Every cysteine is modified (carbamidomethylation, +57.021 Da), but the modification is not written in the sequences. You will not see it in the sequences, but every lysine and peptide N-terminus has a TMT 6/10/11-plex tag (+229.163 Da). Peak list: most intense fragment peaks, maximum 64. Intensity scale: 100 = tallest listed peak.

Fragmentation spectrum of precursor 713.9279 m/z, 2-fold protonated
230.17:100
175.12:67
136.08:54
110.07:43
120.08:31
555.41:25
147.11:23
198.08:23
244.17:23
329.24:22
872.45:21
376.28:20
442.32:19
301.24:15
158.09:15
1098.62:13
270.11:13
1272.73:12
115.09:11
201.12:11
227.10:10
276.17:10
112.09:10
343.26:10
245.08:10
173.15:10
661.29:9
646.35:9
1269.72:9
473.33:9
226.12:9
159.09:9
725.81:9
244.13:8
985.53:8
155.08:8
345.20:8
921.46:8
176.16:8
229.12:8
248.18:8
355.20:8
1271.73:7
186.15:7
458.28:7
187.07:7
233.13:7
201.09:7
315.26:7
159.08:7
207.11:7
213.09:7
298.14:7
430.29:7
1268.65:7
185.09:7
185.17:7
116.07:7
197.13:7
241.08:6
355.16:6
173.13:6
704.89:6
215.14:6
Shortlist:
  VIIPEQETIR	0.99
Modified residues: only the fixed ones
Molecular formula: C61[13C]4H112N15[15N]O19
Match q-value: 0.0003
Residues the ladder does not order: P4-E5, Q6-I9
Annotated peaks: 230.17 -> tag ion; 175.12 -> y1; 555.41 -> b3; 329.24 -> b1; 872.45 -> y7; 442.32 -> b2; 301.24 -> a1; 158.09 -> y1-NH3; 1098.62 -> y9; 112.09 -> imm R-NH3; 646.35 -> y5; 985.53 -> y8; 355.16 -> internal-PEQ

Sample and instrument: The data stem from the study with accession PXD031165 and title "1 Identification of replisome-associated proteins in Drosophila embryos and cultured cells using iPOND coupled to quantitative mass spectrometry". Sample species: Drosophila melanogaster. EdU pulse (about 10 min) or thymidine chase (30 min), formaldehyde fixation, click biotinylation, streptavidin capture; trypsin digestion, TMT10plex labelling, MudPIT LC-MS/MS on Exploris 480 (embryos) or Q Exactive HF (S2 cells), Proteome Discoverer search results. Conditions of this sample: extract: iPOND streptavidin pull-down of EdU-labelled nascent chromatin; multiplexed conditions: EdU pulse and thymidine chase replicates. Digested with trypsin. The spectra were recorded with HCD fragmentation.